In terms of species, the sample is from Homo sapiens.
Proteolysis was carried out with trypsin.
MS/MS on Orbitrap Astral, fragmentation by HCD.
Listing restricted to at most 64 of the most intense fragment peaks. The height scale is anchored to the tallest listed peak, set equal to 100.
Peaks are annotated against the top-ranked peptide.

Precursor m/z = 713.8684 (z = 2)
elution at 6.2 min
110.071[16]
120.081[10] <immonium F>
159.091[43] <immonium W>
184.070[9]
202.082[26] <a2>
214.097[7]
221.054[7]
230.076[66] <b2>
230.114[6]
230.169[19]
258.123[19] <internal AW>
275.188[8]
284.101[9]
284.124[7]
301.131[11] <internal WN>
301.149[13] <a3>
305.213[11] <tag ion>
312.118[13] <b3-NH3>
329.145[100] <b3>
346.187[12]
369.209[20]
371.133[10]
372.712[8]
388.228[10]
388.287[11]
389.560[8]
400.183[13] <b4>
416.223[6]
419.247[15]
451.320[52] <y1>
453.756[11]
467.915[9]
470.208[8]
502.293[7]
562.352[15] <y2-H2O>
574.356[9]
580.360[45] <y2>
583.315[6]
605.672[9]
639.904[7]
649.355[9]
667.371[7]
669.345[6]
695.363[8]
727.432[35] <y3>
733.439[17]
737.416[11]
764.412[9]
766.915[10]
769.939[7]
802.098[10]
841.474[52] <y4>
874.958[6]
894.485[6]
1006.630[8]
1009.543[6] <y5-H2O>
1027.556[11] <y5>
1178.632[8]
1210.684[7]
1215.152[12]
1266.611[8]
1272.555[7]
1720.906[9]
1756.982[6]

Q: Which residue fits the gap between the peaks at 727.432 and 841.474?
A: Taking the difference yields 114.042, in agreement with asparagine (N), residue mass 114.043.

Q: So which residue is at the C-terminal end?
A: Lysine (K).

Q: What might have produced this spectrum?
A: NDVAWNFEK[TMTpro] (0.99)

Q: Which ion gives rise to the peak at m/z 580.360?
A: It is y2 at m/z 580.360: the last 2 residues (EK), charge 1+.

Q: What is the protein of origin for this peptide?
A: Glutathione peroxidase 1 (GPX1, P07203), residues 158 to 166.

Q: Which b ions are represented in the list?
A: b2, b3 and b4.

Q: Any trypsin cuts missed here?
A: Zero.